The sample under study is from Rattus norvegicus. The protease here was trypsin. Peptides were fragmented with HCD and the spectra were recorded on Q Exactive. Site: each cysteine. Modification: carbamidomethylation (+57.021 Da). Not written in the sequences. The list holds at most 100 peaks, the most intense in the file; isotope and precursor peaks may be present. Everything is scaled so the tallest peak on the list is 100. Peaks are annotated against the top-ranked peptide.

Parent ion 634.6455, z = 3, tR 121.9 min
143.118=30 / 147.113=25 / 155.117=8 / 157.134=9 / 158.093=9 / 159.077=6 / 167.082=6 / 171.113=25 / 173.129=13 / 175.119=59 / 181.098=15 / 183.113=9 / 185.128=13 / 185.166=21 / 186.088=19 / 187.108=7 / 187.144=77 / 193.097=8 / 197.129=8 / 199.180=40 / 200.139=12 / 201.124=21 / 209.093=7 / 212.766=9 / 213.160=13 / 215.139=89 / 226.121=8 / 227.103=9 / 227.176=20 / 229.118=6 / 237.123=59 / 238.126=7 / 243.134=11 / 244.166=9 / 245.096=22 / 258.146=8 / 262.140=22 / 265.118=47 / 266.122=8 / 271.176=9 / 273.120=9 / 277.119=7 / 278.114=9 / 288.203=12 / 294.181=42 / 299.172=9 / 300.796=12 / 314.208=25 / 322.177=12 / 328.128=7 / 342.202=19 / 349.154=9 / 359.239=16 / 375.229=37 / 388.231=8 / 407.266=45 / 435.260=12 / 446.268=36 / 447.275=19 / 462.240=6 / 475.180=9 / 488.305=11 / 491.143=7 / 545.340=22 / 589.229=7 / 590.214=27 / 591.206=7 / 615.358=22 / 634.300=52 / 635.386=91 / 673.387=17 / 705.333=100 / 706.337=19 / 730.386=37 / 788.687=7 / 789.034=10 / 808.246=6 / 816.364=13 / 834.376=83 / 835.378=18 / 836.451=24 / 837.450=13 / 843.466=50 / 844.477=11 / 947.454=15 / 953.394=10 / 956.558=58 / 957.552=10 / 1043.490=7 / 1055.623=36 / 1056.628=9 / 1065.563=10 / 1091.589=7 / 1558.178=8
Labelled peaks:
y1 +K	147.113
y2 +D	262.140
y3 +I	375.229
y4 +I	488.305
y6 +NA	673.387
y7 +Y	836.451
b2 +TY	265.118
b8	953.394
a2	237.123
a2 iso1	238.126
b2 iso1	266.122
y7 iso1	837.450
Top hit: TYVPM[+15.9949]TEDIYNAIIDK, 99%
PTMs: oxidation on M5
Chemical formula: C85H132N18O29S
Theoretical neutral mass: 1900.9128 Da
Stretches of unproven order: T1-Y2, V3-D8, N11-A12